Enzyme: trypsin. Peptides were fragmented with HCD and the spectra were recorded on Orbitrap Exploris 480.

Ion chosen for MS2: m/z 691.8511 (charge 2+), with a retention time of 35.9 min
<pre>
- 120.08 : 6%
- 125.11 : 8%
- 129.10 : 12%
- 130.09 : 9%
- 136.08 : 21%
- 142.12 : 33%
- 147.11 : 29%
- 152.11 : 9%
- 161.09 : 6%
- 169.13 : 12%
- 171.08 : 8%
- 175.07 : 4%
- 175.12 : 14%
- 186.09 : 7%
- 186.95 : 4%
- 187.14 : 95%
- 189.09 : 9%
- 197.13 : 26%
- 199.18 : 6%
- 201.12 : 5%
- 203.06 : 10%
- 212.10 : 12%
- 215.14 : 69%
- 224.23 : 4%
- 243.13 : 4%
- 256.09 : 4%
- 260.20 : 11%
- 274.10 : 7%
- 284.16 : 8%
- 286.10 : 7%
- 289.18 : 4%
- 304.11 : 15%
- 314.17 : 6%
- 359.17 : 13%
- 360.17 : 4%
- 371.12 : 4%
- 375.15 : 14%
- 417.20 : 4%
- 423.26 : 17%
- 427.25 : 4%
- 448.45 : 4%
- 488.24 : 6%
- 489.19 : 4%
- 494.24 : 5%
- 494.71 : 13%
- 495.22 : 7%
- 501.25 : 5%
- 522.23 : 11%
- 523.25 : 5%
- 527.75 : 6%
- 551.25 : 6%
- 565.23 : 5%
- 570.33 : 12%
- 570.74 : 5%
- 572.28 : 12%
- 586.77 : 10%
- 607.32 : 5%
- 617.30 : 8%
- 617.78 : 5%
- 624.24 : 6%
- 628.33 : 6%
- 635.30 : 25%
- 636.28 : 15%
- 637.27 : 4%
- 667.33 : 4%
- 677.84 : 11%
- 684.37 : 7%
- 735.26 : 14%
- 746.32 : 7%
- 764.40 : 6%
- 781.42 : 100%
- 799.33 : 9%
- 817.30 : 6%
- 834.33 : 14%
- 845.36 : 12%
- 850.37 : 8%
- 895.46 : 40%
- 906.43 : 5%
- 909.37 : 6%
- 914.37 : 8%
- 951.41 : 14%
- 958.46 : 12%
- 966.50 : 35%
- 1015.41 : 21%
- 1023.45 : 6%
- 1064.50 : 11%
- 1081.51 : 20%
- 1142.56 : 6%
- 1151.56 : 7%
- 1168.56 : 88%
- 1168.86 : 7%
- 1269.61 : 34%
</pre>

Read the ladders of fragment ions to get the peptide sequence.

The precursor is at m/z 691.8511, its charge is 2+, and its neutral mass is 1381.688 Da.

Reading from the C-terminal end, the y series starts at water plus a proton (19.018):
y1 147.11: +128.09 = K
y2 260.20: +113.09 = L/I
y3 423.26: +163.06 = Y
y4 570.33: +147.07 = F
y5 684.37: +114.04 = N
y6 781.42: +97.05 = P
y7 895.46: +114.04 = N
y8 966.50: +71.04 = A
y10 1168.56: +202.06 = a gap that could be A + M, or D + S
y11 1269.61: +101.05 = T
What is left from the last y ion to MH+: 113.08 = L/I

In the b series, reading runs from the N-terminus and begins at a proton (1.007):
b2 215.14: +214.13 = a gap that could be L/I + T
b4 417.20: +202.06 = a gap that could be A + M, or D + S
b5 488.24: +71.04 = A

These singly charged ions give only part of the sequence: LT<gap 202.06>ANPNFYLK. I and L are not distinguished.

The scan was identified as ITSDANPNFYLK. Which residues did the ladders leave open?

SD accounts for the 202.06 gap (calc. 202.059).
The peptide's calculated mass is 1381.688 Da.

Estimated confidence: confident
Matched peaks: y1 (147.11), y2 (260.20), y3 (423.26), y4 (570.33), y5 (684.37), y6 (781.42), y7 (895.46), y8 (966.50), y10 (1168.56), y11 (1269.61), y11++ (635.30), b2 (215.14), b4 (417.20), b5 (488.24), y1-H2O (129.10), y1-NH3 (130.09), y6-NH3 (764.40), y9-NH3 (1064.50), b2-H2O (197.13), b3-H2O (284.16), a2 (187.14), internal TS-CO (161.09), internal TS-H2O (171.08), internal SD-CO (175.07), internal AN (186.09), internal TS (189.09), internal SD (203.06), internal NP (212.10), internal SDA-H2O (256.09), internal SDA (274.10), internal TSD-H2O (286.10), internal TSD (304.11), internal PNF (359.17), internal TSDA (375.15), immonium F (120.08), immonium Y (136.08)